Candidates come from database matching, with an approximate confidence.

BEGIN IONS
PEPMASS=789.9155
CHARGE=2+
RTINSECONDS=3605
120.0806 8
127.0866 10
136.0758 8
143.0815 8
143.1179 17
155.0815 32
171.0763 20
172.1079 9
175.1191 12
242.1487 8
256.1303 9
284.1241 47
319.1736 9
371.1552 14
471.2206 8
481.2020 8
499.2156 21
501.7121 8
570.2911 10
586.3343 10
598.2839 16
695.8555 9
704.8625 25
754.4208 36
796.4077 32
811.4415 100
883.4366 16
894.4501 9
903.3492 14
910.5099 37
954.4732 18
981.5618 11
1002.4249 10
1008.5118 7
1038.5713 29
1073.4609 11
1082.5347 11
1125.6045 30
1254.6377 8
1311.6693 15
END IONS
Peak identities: y(1) (175.1191), y(3) (319.1736), y(6) (586.3343), y(8) (754.4208), y(9) (811.4415), y(10) (910.5099), y(12) (1038.5713), y(13) (1125.6045), y(14) (1254.6377), y(15) (1311.6693), y(16)(2+) (704.8625), b(7) (598.2839), y(16)-H2O(2+) (695.8555), a(2) (143.1179), a(7) (570.2911), internal PG-CO (127.0866), internal PG (155.0815), internal PGE (284.1241), internal PGES (371.1552), internal PGESGA (499.2156)
Top candidate: GLPGESGAVGPAGPIGSR
Estimated confidence: 0.99
Theoretical neutral mass: 1577.8162 Da; Mass error: +0.2 ppm; Intensity explained: 68%; Cleavages seen: 12 of 17; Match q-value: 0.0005; Observed mass: 1577.816 Da

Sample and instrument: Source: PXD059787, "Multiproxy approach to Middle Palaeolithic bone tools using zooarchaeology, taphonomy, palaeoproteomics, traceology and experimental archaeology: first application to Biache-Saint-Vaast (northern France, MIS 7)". 10 mg bone powder drilled with a diamond-tipped drill, digested in 96-well plates, C18 plate peptide cleanup; analysed by MALDI-FTICR (solarix XR 9.4 T) and nanoLC Orbitrap Q Exactive Plus. Proteolysis: trypsin. The peptide ions were fragmented by HCD.